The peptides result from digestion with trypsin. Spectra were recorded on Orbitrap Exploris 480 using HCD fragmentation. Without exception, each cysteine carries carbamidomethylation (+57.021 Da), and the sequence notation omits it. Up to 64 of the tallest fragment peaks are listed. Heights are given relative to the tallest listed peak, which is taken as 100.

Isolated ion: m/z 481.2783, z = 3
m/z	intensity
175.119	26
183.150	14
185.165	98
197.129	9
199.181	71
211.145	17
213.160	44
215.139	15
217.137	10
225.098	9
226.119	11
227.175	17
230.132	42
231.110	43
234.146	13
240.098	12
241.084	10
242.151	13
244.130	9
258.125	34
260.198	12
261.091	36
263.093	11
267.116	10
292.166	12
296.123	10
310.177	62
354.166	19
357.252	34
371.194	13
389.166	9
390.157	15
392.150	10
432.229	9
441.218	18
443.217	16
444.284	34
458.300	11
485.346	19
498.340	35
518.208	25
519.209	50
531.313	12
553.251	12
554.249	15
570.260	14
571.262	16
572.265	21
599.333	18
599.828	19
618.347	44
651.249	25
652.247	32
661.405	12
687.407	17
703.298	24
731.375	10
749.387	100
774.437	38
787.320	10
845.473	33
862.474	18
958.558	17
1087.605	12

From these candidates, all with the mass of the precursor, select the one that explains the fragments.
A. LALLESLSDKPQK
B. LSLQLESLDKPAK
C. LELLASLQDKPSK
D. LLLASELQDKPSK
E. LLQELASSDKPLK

Answer: E

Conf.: 0.90
Assignments:
mz,ion
199.181,a2
227.175,b2
260.198,y2
357.252,y3
371.194,internal-LQE
485.346,y4
599.333,y11-H2O²⁺
599.828,y11-NH3²⁺
687.407,y6
774.437,y7
845.473,y8
958.558,y9
1087.605,y10
Another precursor seems to contribute: VLMSSPLSK (2+), giving b2 213.160, y2 234.146, y4 444.284, y5 531.313, y6 618.347, y7 749.387, y8 862.474